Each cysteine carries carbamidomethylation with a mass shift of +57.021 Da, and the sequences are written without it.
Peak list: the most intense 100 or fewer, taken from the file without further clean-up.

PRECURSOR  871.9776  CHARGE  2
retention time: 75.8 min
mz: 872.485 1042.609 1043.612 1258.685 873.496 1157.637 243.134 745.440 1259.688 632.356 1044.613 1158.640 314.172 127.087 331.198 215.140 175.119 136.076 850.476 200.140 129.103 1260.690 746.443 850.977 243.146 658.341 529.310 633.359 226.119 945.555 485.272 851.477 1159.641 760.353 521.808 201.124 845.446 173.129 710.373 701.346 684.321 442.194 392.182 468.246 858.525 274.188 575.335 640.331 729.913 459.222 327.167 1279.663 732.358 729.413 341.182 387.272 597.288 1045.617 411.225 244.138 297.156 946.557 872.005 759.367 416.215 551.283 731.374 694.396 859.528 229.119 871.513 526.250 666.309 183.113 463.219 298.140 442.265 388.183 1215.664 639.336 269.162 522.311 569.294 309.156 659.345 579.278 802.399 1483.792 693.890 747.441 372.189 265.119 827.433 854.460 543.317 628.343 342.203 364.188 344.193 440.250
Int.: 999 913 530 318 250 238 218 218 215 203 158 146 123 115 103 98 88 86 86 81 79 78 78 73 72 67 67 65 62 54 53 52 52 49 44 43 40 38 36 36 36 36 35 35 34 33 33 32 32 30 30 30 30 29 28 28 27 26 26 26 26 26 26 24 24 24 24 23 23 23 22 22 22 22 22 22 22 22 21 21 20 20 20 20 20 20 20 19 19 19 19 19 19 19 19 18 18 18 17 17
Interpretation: LEAK(carb)TDPSILGGMIVR
Confidence in the match: possible, 50%
Other contenders: (carb)-LEAKTDPSILGGMIVR - possible, 45%
Organism: Homo sapiens
Marked peaks (best match): [(173.129, "internal-SI-CO"), (175.119, "y1"), (183.113, "internal-SI-H2O"), (201.124, "internal-SI"), (215.140, "a2"), (243.134, "b2"), (243.146, "internal-AK(carb)"), (244.138, "b2 isotope"), (274.188, "y2"), (314.172, "b3"), (344.193, "internal-AK(carb)T"), (372.189, "internal-EAK(carb)"), (387.272, "y3"), (388.183, "internal-K(carb)TD"), (459.222, "internal-AK(carb)TD"), (468.246, "b4-NH3"), (485.272, "b4"), (521.808, "y10++"), (522.311, "y10++ isotope"), (569.294, "b5-NH3"), (575.335, "y5"), (632.356, "y6"), (633.359, "y6 isotope"), (684.321, "b6-NH3"), (701.346, "b6"), (745.440, "y7"), (746.443, "y7 isotope"), (747.441, "y7 2nd isotope"), (858.525, "y8"), (859.528, "y8 isotope"), (945.555, "y9"), (946.557, "y9 isotope"), (1042.609, "y10"), (1043.612, "y10 isotope"), (1044.613, "y10 2nd isotope"), (1045.617, "y10 3rd isotope"), (1157.637, "y11"), (1158.640, "y11 isotope"), (1159.641, "y11 2nd isotope"), (1258.685, "y12"), (1259.688, "y12 isotope"), (1260.690, "y12 2nd isotope"), (1483.792, "y14-NH3")]

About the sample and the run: Origin (species): Homo sapiens. Experimental condition: material: kidney tissue; method: LC-MS/MS, Q Exactive HF. Protein cleavage by trypsin. MS2 fragmentation method: HCD.